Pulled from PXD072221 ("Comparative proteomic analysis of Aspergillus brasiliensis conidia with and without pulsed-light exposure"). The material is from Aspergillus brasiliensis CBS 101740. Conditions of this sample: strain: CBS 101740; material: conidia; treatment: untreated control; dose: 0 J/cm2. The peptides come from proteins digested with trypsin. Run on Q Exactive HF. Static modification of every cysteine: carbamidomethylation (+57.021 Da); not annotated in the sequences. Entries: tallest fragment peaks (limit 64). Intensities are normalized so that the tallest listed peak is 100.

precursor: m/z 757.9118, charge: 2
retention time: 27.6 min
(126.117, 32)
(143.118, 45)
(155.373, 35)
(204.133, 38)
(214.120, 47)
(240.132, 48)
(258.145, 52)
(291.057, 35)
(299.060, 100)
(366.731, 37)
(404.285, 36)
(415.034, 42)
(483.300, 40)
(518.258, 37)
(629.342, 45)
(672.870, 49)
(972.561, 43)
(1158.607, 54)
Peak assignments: 1158.607: y12 | 258.145: b3 | 672.870: y14++ | 240.132: b3-H2O | 214.120: internal-VN | 143.118: a2 | 629.342: y13++ | 972.561: y10 | 204.133: y2 | 518.258: y5
Best candidate: GLSVGEGGKIVNAEGK
Probability correct: 90%
Calculated mass: 1513.8100 Da
Backbone bonds with an ion: 6 of 15
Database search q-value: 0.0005
Taxon: Aspergillus brasiliensis
Observed mass: 1513.809 Da
Order not shown by the fragments: G1-L2, G5-E6, G7-V11, N12-E14, G15-K16